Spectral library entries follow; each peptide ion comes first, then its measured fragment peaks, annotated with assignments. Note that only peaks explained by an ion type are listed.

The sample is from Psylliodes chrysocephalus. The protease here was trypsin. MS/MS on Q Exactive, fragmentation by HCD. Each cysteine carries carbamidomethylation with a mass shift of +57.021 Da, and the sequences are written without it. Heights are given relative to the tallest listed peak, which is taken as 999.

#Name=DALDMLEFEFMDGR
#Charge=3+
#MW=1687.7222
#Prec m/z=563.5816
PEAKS
120.08:999 = F immonium
159.08:275 = a2
175.12:48 = y1
187.07:195 = b2
219.08:44 = internal DM-CO
229.12:47 = internal LD
232.14:545 = y2
243.13:62 = internal LE
247.07:125 = internal DM
249.12:172 = internal EF-CO
277.12:161 = internal EF
300.16:120 = b3
347.17:282 = y3
415.18:129 = b4
478.21:395 = y4
546.22:125 = b5
625.28:691 = y5
736.31:46 = y6-H2O
754.32:224 = y6
901.39:231 = y7
Confidence: secure

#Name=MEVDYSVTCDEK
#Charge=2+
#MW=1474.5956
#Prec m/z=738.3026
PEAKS
104.05:139 = M immonium
129.10:92 = y1-H2O
136.08:249 = Y immonium
147.11:36 = y1
183.11:57 = internal VT-H2O
201.12:68 = internal VT
233.10:557 = a2
261.09:999 = b2
360.16:93 = b3
475.18:64 = b4
551.21:122 = y4
652.26:286 = y5
751.33:127 = y6
838.36:344 = y7
1001.42:238 = y8
1116.45:322 = y9
1215.52:326 = y10
Confidence: secure

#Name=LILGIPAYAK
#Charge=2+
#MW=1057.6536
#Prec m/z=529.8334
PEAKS
84.08:65 = K-NH3 immonium
86.10:999 = L/I immonium
129.10:73 = y1-H2O
136.08:134 = Y immonium
147.11:96 = y1
169.10:49 = internal PA
199.18:943 = a2
201.12:70 = y2-NH3
227.18:379 = b2
284.20:63 = internal ILG
332.16:61 = internal PAY
381.21:60 = y3
397.28:40 = b4
549.30:459 = y5
662.39:34 = y6
719.41:175 = y7
832.49:350 = y8
Confidence: secure

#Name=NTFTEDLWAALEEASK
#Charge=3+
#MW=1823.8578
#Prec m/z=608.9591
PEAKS
129.10:57 = y1-H2O
143.08:80 = internal AA
157.13:96 = internal AL-CO
159.08:102 = internal AS
159.09:999 = W immonium
185.13:64 = internal AL
188.10:112 = a2
198.09:87 = b2-H2O
216.10:183 = b2
234.15:113 = y2
305.18:129 = y3
346.12:75 = internal TED
434.22:137 = y4
563.27:235 = y5
676.35:311 = y6
690.27:55 = b6-H2O
708.28:94 = b6
747.39:452 = y7
803.36:106 = b7-H2O
804.35:83 = b7-NH3
818.43:475 = y8
821.37:74 = b7
1004.51:102 = y9
Confidence: secure

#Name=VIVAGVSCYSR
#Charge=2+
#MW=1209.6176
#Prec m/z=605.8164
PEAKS
86.10:260 = L/I immonium
129.10:50 = internal GV-CO
143.12:170 = internal VA-CO
157.10:43 = internal GV
171.11:178 = internal VA
175.12:52 = y1
185.16:999 = a2
213.16:991 = b2
228.13:92 = internal VAG
262.15:26 = y2
284.20:42 = internal IVA
312.23:247 = b3
327.20:64 = internal VAGV
341.22:41 = internal IVAG
383.26:32 = b4
425.21:17 = y3
440.28:42 = b5
450.20:19 = y8^2
585.24:56 = y4
672.28:355 = y5
771.35:100 = y6
828.37:582 = y7
899.40:664 = y8
998.47:681 = y9
Confidence: secure